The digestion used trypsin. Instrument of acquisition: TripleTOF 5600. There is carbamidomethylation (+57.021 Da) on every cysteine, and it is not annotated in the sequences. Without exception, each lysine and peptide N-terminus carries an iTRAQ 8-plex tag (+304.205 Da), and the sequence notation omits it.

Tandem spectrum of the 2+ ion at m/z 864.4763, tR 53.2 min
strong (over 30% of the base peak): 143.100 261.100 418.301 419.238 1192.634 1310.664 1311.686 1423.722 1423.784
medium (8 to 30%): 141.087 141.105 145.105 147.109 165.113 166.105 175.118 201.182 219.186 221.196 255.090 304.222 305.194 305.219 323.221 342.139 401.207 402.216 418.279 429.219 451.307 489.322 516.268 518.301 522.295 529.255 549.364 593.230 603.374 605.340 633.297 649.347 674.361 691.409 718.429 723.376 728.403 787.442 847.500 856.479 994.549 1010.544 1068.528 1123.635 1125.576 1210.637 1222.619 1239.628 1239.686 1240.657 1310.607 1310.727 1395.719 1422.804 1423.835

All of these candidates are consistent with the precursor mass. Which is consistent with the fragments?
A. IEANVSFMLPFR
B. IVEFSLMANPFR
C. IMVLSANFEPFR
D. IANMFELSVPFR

Select D (IANMFELSVPFR). b and y ions matched to peaks: 4 for A, 4 for B, 4 for C and 13 for D.

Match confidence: 99%
Fragment assignments: y(1) = 175.118; y(3)-NH3 = 402.216; b(1) = 418.301; y(3) = 419.238; y(4) = 518.301; b(3) = 603.374; y(5) = 605.340; y(6) = 718.429; y(8) = 994.549; b(6) = 1010.544; y(9) = 1125.576; b(8)-H2O = 1192.634; b(8) = 1210.637; y(10) = 1239.628; y(11) = 1310.664